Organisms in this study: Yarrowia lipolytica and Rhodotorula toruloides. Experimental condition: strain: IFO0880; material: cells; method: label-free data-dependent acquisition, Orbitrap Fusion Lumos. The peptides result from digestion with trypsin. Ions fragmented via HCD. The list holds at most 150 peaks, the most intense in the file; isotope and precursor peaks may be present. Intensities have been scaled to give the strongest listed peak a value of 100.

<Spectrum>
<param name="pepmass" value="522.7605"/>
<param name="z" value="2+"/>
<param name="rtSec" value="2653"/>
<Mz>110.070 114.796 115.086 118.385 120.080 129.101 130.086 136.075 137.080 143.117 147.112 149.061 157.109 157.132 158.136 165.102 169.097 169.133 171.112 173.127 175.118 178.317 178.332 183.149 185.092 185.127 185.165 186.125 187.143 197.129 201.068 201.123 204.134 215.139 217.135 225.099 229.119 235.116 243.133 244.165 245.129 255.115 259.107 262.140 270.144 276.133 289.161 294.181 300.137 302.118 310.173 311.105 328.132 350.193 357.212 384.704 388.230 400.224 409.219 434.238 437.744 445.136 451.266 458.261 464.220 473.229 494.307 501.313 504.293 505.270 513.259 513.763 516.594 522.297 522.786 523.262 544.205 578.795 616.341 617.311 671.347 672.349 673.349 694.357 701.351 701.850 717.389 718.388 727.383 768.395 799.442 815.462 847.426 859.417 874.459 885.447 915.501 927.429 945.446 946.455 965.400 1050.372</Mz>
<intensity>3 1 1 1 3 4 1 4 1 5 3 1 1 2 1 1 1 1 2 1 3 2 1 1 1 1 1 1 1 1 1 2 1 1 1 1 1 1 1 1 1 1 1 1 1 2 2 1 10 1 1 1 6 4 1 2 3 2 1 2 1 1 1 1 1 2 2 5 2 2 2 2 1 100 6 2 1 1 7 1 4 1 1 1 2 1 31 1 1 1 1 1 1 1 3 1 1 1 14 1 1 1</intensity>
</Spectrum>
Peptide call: VC[Nethylmaleimide]TDLVNR
Match confidence: 99%
Modifications: N-ethylmaleimide on C2
Calculated monoisotopic mass: 1043.5070 Da
Error: -0.5 ppm
Matched intensity: 32%
Bond coverage: 7 of 7
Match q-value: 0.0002
Protein match: 40S ribosomal protein s20 (FGENESH: predicted gene_11.321, A0A061B3U3)
Protein's organism: Rhodotorula toruloides
Order not shown by the fragments: none
Peak assignments: 175.118 [y(1)], 289.161 [y(2)], 388.230 [y(3)], 501.313 [y(4)], 616.341 [y(5)], 717.389 [y(6)], 945.446 [y(7)], 473.229 [y(7)(2+)], 328.132 [b(2)], 544.205 [b(4)], 157.109 [y(1)-H2O], 350.193 [y(6)-H2O(2+)], 927.429 [y(7)-H2O], 464.220 [y(7)-H2O(2+)], 300.137 [a(2)], 201.123 [internal DL-CO], 229.119 [internal DL], 445.136 [internal C[Nethylmaleimide]TD], 718.388 [y(6) iso1], 946.455 [y(7) iso1]